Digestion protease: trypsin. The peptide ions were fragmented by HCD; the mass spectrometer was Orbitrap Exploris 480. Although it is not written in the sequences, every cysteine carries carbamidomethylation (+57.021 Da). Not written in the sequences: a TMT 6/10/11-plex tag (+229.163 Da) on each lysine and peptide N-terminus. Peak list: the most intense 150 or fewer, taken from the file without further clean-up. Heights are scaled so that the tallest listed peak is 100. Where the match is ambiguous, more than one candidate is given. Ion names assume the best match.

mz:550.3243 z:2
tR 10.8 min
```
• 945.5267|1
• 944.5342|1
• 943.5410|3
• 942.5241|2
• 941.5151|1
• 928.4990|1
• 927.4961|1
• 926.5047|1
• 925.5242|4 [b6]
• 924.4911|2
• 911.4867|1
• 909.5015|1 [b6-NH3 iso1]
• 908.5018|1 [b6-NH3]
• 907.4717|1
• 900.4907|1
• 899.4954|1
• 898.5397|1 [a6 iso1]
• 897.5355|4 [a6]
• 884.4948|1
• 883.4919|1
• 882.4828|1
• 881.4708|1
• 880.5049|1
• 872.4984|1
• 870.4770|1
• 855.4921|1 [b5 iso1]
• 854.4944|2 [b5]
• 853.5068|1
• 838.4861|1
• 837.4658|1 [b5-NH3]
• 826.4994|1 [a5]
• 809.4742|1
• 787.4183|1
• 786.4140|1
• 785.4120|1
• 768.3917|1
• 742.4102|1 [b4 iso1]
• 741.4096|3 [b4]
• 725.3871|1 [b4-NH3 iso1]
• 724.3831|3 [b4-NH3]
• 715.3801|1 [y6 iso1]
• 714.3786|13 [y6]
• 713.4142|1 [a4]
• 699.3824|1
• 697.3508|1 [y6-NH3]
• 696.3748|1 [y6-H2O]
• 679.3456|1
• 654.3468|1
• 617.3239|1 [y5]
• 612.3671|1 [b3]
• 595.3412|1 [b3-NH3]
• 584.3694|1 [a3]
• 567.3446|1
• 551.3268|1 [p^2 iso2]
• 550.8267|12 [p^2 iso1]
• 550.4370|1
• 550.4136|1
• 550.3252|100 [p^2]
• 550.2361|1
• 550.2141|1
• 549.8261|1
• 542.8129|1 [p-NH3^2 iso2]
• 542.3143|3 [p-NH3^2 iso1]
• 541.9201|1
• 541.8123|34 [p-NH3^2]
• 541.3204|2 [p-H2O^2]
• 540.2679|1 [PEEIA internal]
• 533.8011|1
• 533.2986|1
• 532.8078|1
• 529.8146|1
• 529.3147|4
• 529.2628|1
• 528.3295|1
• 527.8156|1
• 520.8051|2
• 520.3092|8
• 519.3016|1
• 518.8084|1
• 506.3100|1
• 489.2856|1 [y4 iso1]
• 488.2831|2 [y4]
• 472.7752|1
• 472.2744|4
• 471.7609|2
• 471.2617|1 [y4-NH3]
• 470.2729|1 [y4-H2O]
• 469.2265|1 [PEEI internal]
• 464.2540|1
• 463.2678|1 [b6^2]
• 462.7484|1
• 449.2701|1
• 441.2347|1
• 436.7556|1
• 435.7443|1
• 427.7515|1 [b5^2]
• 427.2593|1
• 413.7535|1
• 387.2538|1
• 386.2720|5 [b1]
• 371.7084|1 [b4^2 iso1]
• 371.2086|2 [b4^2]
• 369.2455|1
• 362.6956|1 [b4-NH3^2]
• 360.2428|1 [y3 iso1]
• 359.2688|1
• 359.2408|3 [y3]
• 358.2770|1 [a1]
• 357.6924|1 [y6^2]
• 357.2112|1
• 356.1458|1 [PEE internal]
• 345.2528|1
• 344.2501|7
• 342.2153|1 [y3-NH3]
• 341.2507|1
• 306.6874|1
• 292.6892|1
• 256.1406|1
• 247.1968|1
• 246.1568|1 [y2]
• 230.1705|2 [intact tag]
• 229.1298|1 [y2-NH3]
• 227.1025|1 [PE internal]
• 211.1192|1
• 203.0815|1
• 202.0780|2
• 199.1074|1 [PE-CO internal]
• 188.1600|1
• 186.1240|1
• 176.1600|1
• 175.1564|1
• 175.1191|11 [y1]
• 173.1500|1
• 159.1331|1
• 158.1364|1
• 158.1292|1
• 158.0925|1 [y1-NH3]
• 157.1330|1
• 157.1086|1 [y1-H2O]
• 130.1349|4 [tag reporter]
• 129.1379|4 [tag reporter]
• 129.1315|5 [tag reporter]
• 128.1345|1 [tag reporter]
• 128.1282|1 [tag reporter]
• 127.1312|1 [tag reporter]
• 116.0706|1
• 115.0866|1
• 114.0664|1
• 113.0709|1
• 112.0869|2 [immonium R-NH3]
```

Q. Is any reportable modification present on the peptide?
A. No.

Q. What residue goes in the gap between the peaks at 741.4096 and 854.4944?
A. The spacing comes out at 113.0848. That corresponds to leucine or isoleucine (L/I), residue mass 113.0841.

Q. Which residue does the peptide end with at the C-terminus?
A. R (arginine).

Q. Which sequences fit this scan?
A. {"RPEEIAR": "95%"}